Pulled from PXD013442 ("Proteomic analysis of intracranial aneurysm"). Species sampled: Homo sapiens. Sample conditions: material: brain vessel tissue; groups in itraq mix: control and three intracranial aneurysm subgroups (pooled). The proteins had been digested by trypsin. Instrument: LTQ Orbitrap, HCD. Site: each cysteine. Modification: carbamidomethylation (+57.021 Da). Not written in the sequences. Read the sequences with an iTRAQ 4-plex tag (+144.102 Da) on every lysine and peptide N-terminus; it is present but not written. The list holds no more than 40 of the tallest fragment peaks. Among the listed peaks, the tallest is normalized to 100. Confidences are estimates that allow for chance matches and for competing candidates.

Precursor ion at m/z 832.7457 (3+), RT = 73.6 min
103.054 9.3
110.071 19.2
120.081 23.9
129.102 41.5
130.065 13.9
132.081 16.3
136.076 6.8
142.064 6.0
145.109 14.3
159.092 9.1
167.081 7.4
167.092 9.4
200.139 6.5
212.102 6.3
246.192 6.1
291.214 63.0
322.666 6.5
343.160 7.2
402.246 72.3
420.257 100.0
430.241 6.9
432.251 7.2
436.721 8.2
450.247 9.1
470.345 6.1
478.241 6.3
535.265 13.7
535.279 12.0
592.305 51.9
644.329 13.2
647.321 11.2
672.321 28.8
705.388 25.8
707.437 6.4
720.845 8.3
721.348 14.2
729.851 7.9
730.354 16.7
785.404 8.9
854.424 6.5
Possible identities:
  EGFGHLSPTGTTEFWLGN[Deamidated]EK - near certain, 99%
Formula: C108[13C]6H166N26[15N]2O35
Calculated monoisotopic mass: 2495.2212 Da
Intensity explained: 73%
Bond coverage: 11 of 19
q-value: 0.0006
Taxon: Homo sapiens
Order taken from the database: E1-F3, P8-E13, F14-W15
Explained peaks:
y2 420.257
y2-H2O 402.246
y1 291.214
y4 592.305
b5 672.321
y5 705.388
F immonium 120.081
H immonium 110.071
whole tag 145.109
b13-H2O^2+i 721.348
b4 535.265
a5 644.329
y3 535.279
a3 450.247
W immonium 159.092
b6 785.404
b13-H2O^2 720.845
b7^2 436.721
b13^2 729.851
internal SPTG 343.160
b7-H2O 854.424
b3 478.241